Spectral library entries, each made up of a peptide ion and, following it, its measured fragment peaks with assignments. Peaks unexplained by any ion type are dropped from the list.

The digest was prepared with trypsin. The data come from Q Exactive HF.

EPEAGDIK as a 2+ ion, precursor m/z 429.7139
129.102 <88> [y1-H2O] 130.087 <41> [y1-NH3] 147.112 <100> [y1] 209.092 <76> [b2-H2O] 242.187 <19> [y2-H2O]
260.198 <90> [y2] 338.133 <32> [b3-H2O] 432.246 <20> [y4] 503.280 <46> [y5] 614.309 <19> [y6-H2O]
632.317 <24> [y6]
Posterior probability: 0.99

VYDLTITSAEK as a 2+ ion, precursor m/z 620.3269
129.102 <45> [y1-H2O] 130.086 <6> [y1-NH3] 136.076 <100> [Y immonium] 147.112 <11> [y1] 159.076 <4> [internal-SA]
187.144 <6> [internal-LT-CO] 197.128 <9> [internal-LT-H2O] 201.123 <12> [internal-DL-CO] 215.139 <12> [internal-LT] 229.118 <8> [internal-DL]
235.144 <54> [a2] 258.145 <7> [y2-H2O] 263.138 <14> [b2] 276.155 <8> [y2] 279.097 <10> [internal-YD]
330.165 <12> [y3-NH3] 347.191 <10> [y3] 378.167 <19> [b3] 389.169 <4> [internal-TSAE] 434.226 <17> [y4]
535.272 <22> [y5] 648.355 <12> [y6] 749.400 <15> [y7] 862.483 <8> [y8] 977.508 <15> [y9]
Posterior probability: 0.99